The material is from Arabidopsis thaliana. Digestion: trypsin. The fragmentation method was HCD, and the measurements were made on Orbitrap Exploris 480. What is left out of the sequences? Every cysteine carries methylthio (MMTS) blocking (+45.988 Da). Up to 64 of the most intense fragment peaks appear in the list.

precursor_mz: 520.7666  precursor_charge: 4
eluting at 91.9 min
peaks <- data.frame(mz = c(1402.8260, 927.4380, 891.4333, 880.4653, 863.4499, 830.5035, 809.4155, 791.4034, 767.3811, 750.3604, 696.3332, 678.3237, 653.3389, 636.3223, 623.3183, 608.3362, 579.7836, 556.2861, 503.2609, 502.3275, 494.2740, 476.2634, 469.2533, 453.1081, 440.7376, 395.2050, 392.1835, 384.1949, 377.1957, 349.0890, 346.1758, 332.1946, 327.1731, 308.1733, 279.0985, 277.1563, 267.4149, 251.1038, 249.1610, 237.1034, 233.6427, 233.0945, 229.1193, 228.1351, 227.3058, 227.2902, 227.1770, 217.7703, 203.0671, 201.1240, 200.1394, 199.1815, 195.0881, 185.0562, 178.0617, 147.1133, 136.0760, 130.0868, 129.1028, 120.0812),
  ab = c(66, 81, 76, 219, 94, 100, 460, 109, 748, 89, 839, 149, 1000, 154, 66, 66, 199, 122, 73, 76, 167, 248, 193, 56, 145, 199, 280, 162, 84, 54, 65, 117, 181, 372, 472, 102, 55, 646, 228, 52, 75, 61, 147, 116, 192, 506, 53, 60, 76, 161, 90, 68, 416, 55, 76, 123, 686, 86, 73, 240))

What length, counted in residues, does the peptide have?
19 residues in total.

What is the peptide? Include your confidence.
GHLSVSDLLDYINPSHNAK - 0.99

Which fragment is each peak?
129.1028 [y1-18]; 130.0868 [y1-17]; 136.0760 [Y immonium]; 147.1133 [y1]; 185.0562 [int SD-18]; 195.0881 [b2]; 199.1815 [int LL-28]; 200.1394 [y2-18]; 201.1240 [y2-17]; 203.0671 [int SD]; 227.1770 [int LL]; 228.1351 [int IN]; 229.1193 [int DL]; 249.1610 [int YI-28]; 251.1038 [int DY-28]; 277.1563 [int YI]; 279.0985 [int DY]; 308.1733 [b3]; 327.1731 [y6^2+]; 332.1946 [y3]; 377.1957 [b4-18]; 384.1949 [y7^2+]; 392.1835 [int LDY]; 395.2050 [b4]; 440.7376 [y8^2+]; 469.2533 [y4]; 476.2634 [b5-18]; 494.2740 [b5]; 556.2861 [y5]; 579.7836 [y10^2+]; 636.3223 [y11^2+]; 653.3389 [y6]; 678.3237 [b7-18]; 696.3332 [b7]; 750.3604 [y7-17]; 767.3811 [y7]; 791.4034 [b8-18]; 809.4155 [b8]; 880.4653 [y8]

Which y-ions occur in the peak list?
y1, y3, y4, y5, y6, y7, y8, y10 and y11.

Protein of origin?
Protein REDUCED CHLOROPLAST COVERAGE 1 (REC1, F4HS99), residues 1125 to 1143 (not unique: other genes encoding it, 4).